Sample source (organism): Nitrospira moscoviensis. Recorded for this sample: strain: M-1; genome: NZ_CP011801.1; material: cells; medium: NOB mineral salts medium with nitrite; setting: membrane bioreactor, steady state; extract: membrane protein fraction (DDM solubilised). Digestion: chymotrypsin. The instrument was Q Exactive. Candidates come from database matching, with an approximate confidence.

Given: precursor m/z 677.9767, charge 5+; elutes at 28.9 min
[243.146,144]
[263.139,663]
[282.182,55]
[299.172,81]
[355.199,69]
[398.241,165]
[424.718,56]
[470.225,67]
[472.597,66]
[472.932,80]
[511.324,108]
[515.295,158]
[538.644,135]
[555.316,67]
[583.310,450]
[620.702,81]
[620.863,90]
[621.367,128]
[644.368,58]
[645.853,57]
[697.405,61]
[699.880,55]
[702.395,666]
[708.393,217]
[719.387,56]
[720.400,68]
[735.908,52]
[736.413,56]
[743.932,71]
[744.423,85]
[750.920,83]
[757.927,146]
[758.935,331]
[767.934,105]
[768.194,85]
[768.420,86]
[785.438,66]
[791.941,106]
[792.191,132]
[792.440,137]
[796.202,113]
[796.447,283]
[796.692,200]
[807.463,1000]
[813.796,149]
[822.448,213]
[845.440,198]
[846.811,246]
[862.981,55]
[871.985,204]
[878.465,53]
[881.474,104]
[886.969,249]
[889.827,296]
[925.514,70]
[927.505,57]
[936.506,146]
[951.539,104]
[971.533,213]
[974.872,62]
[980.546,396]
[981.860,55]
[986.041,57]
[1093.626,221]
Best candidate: GFNKSGKEVARIQVEEPIYIRPAERVTWL (confidence 0.99)
Formula: C154H245N43O43
Calculated mass: 3384.8306 Da
Mass error: +4.9 ppm
Cleavages seen: 14 of 28
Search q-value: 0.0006
Observed mass: 3384.847 Da
Residues the ladder does not order: G1-K4, G6-K7, A10-I12, I20-R21, P22-L29
Peaks accounted for:
y13++: 807.463
y11++: 702.395
y25+++: 980.546
y12++: 758.935
y22+++: 889.827
b16++: 886.969
y21+++: 846.811
b13++: 708.393
b15++: 822.448
y8: 971.533
y14++: 871.985
y20+++: 813.796
b14++: 757.927
y15++: 936.506
int. NK: 243.146
y13+++: 538.644
y10++ isotope: 621.367
y24+++: 951.539
y10++: 620.863
b13+++ isotope: 472.932
y9-H2O++: 555.316
b13+++: 472.597
y6-H2O: 785.438
b12++: 644.368
y15-H2O++: 927.505
y16++: 986.041
b8++: 424.718
b7: 719.387
b13-NH3++: 699.880
y14-H2O++: 862.981